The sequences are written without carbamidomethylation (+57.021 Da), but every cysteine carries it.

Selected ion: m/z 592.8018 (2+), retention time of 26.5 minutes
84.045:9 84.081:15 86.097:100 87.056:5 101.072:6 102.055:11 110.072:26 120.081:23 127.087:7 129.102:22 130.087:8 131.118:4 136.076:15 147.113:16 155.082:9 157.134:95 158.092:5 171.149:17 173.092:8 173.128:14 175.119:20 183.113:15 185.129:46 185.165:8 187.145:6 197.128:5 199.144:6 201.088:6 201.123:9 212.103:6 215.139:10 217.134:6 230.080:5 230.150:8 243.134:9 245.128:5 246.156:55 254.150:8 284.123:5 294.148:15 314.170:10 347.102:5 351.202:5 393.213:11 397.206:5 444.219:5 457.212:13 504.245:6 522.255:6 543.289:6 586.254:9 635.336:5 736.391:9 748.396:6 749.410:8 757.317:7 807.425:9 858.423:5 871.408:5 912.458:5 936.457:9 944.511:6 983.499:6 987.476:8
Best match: ALEATIEYM[Oxidation]K [99%]
Modified residues: oxidation on M9; Molecular formula: C52H85N11O18S; Monoisotopic mass: 1183.5795 Da; Intensity explained: 52%; Backbone bonds with an ion: 6 of 9; Protein's organism: Felis catus
Identified fragments: 147.113 [y1], 294.148 [y2], 457.212 [y3], 586.254 [y4], 185.129 [b2], 314.170 [b3], 129.102 [y1-H2O], 130.087 [y1-NH3], 230.150 [y2-CH4SO], 393.213 [y3-CH4SO], 522.255 [y4-CH4SO], 635.336 [y5-CH4SO], 736.391 [y6-CH4SO], 807.425 [y7-CH4SO], 157.134 [a2], 84.045 [Imm-E-H2O], 84.081 [Imm-K-NH3], 86.097 [Imm-L/I], 102.055 [Imm-E], 136.076 [Imm-Y]

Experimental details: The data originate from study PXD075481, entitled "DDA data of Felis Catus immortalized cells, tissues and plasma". The sample comes from Felis catus. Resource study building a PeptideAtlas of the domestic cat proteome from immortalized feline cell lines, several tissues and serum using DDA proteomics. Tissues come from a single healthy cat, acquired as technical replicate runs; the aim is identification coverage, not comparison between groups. Sample details: material: brain tissue; health: healthy. Digestion: trypsin. Measured on Q Exactive HF (HCD).